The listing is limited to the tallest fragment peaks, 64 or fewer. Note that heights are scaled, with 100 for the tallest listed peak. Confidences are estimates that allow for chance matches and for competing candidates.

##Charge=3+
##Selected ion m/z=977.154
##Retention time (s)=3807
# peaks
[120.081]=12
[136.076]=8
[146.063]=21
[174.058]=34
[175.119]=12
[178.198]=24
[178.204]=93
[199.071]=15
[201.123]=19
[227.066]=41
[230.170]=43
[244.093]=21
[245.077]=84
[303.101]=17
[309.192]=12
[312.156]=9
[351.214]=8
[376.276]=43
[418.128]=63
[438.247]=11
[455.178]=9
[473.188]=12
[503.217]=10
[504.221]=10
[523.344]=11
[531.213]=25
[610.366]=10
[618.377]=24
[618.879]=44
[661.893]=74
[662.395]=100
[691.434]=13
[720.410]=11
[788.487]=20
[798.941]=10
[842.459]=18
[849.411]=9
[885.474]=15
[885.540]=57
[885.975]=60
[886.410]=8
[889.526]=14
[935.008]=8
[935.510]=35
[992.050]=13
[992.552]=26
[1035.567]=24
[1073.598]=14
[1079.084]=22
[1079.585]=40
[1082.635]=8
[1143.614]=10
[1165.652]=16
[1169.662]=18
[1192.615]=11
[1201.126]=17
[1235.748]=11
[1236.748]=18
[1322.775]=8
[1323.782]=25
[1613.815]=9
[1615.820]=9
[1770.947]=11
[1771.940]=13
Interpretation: [+42.0106]-MEDIDQSSLVSSSADSPPRPPPAFK[+229.1629], 99%
Chemical formula: C124[13C]4H202N31[15N]O44S; Theoretical neutral mass: 2928.4378 Da; Share of listed intensity explained: 42%; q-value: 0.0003; Protein match: Reticulon-4 (Rtn4, Q99P72); Protein positions: 1-25; Precursor neutral mass: 2928.440 Da; Order taken from the database: D5-L9, S11-D15, P17-R19, P22-A23
Peaks accounted for:
| m/z | ion |
|---|---|
| 376.276 | y1 |
| 523.344 | y2 |
| 691.434 | y4 |
| 788.487 | y5 |
| 885.540 | y6 |
| 1235.748 | y9 |
| 618.377 | y9^2+ |
| 1322.775 | y10 |
| 661.893 | y10^2+ |
| 885.474 | y15^2+ |
| 935.008 | y16^2+ |
| 174.058 | b1 |
| 303.101 | b2 |
| 418.128 | b3 |
| 531.213 | b4 |
| 146.063 | a1 |
| 503.217 | a4 |
| 351.214 | int PPR |
| 438.247 | int SPPR |
| 473.188 | int EDID |
| 120.081 | imm(F) |
| 230.170 | tag ion |
| 662.395 | y10^2+ M+1 |

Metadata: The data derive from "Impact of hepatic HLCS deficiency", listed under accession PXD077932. The origin of the sample is Mus musculus. Sample conditions: run type: fraction series; material: liver; genotype: Hlcs floxed; time: 24 h fasted; tmt mix: eGFP-injected control and iCre-injected Hlcs liver knockout; fraction: 18. Cleaved with trypsin. Spectra from Orbitrap Fusion Lumos, fragmentation method HCD.